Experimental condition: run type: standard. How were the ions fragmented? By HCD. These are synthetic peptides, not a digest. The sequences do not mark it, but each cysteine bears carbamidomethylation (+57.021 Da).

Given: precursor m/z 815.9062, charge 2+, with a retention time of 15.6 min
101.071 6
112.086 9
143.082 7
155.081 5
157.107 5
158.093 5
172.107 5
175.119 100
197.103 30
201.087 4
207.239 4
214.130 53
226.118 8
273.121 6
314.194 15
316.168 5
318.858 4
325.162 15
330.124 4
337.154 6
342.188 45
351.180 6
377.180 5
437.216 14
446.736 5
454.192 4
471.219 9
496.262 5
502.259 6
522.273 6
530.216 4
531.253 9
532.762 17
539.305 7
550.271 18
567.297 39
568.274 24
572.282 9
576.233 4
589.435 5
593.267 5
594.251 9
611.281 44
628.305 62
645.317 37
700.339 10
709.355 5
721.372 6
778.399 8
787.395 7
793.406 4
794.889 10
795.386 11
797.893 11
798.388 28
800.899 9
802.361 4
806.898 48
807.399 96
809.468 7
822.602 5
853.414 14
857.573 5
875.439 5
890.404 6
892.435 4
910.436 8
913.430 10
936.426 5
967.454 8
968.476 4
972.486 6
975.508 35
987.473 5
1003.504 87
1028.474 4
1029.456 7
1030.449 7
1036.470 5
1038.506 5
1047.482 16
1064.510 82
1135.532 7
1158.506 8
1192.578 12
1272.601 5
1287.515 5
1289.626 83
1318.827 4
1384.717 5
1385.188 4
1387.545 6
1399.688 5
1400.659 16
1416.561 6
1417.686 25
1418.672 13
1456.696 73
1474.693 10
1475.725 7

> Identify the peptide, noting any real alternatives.
1. GRQPGAPGGPQPPGSDR 99%

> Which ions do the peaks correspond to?
101.071 is imm. Q | 112.086 is imm. R-NH3 | 155.081 is internal PG | 157.107 is y1-H2O | 158.093 is y1-NH3 | 175.119 is y1 | 197.103 is b2-NH3 | 214.130 is b2 | 226.118 is internal QP | 273.121 is y2-NH3 | 314.194 is a3 | 325.162 is b3-NH3 | 342.188 is b3 | 377.180 is y3 | 437.216 is internal PGGPQ | 454.192 is internal PPGSD | 496.262 is b5 | 502.259 is b11²⁺ | 531.253 is y5 | 532.762 is y11²⁺ | 539.305 is a6 | 550.271 is b6-NH3 | 567.297 is b6 | 568.274 is y12²⁺ | 611.281 is y6-NH3 | 628.305 is y6 | 645.317 is y14²⁺ | 700.339 is y15-H2O²⁺ | 709.355 is y15²⁺ | 721.372 is b8 | 778.399 is b9 | 787.395 is y16²⁺ | 806.898 is precursor-H2O²⁺ | 807.399 is precursor-NH3²⁺ | 853.414 is y8 | 875.439 is b10 | 892.435 is y9-H2O | 910.436 is y9 | 967.454 is y10 | 975.508 is a11 | 1003.504 is b11 | 1047.482 is y11-NH3 | 1064.510 is y11 | 1135.532 is y12 | 1192.578 is y13 | 1272.601 is y14-NH3 | 1289.626 is y14 | 1399.688 is y15-H2O | 1400.659 is y15-NH3 | 1417.686 is y15 | 1456.696 is b16

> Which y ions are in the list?
y1, y3, y5, y6, y8, y9, y10, y11, y12, y13, y14, y15 and y16.

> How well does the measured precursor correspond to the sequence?
The deviation from the calculated m/z of 815.9059 is +0.4 ppm.